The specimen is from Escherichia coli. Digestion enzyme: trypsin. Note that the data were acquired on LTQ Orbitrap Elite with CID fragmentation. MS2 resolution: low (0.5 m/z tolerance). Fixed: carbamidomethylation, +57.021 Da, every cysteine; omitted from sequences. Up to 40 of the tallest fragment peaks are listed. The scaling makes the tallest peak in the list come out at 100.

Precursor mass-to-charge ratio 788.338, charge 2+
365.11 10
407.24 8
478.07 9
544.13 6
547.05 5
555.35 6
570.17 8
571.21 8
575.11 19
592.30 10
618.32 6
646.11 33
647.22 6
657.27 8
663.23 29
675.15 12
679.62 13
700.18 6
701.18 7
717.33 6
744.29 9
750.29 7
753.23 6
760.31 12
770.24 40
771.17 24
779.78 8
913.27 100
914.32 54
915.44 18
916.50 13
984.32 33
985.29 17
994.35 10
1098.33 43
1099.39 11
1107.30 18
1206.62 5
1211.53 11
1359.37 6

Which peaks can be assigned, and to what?
m/z 407.24: y3 +MEK
m/z 570.17: y4 +Y
m/z 701.18: y5 +M
m/z 913.27: y7 +PD
m/z 984.32: y8 +A
m/z 1098.33: y9 +N
m/z 1211.53: y10 +L
m/z 679.62: y11^2 +F
m/z 365.11: b3 +GCF
m/z 478.07: b4 +L
m/z 592.30: b5 +N
m/z 663.23: b6 +A
m/z 760.31: b7 +P
m/z 575.11: b5-NH3
m/z 646.11: b6-NH3
m/z 647.22: b6-NH3 iso1
m/z 914.32: y7 iso1
m/z 985.29: y8 iso1
m/z 1099.39: y9 iso1

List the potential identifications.
GCFLNAPDMYMEK (confidence 99%)

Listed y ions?
y3, y4, y5, y7, y8, y9, y10 and y11.